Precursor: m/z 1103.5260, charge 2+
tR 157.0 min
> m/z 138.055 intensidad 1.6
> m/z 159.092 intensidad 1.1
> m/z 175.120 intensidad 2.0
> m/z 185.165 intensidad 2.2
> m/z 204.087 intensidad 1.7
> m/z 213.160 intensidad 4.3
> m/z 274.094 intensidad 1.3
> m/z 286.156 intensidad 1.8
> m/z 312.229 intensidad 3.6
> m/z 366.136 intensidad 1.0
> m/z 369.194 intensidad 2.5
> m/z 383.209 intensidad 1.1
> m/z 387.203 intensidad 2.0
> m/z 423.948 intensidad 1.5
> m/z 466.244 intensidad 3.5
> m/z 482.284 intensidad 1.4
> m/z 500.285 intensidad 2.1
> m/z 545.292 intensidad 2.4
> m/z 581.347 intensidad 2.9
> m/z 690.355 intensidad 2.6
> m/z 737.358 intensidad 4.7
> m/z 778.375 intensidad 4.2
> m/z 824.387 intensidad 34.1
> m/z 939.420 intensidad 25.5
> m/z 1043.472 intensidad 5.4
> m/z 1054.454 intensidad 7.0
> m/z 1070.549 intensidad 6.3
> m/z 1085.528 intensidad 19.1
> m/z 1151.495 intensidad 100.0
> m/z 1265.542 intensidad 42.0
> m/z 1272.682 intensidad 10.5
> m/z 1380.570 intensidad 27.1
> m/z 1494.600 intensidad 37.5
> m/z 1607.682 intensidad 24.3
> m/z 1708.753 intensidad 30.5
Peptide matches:
* VIVWTLNDNPDDSGS(fo)VGYAR, probability 0.85
Calculated monoisotopic mass: 2205.0338 Da; Precursor mass error: +1.6 ppm; Bonds covered: 14 of 19; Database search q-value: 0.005; From protein: Guanine nucleotide-binding protein (BN1205_037410, A0A0F7VB49); Protein positions: 42-61; Residues whose order the peaks leave open: V1-I2, G14-V16, G17-A19
Peak assignments: 1151.495 -> y11; 1265.542 -> y12; 1494.600 -> y14; 824.387 -> y8; 1708.753 -> y16; 1380.570 -> y13; 939.420 -> y9; 1607.682 -> y15; 1054.454 -> y10; 737.358 -> y7; 213.160 -> b2; 312.229 -> b3; 466.244 -> y4; 581.347 -> b5-18; 369.194 -> VWT-18 internal; 185.165 -> a2; 500.285 -> IVWT internal; 387.203 -> VWT internal; 175.120 -> y1; 286.156 -> VW internal; 159.092 -> imm. W

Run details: Species listed for the study: Homo sapiens and Toxoplasma gondii RH. Recorded for this sample: strain: RH AP2XII-1 mAID / AP2XI-2 mAID; material: infected human foreskin fibroblast cells; genotype: AP2XII-1 and AP2XI-2 conditional double knockdown (auxin-inducible degron); treatment: indole-3-acetic acid (AP2 depletion); time: 48 h; medium: DMEM with 10% fetal bovine serum. Cleavage enzyme: trypsin. What were the spectra measured on? Q Exactive HF.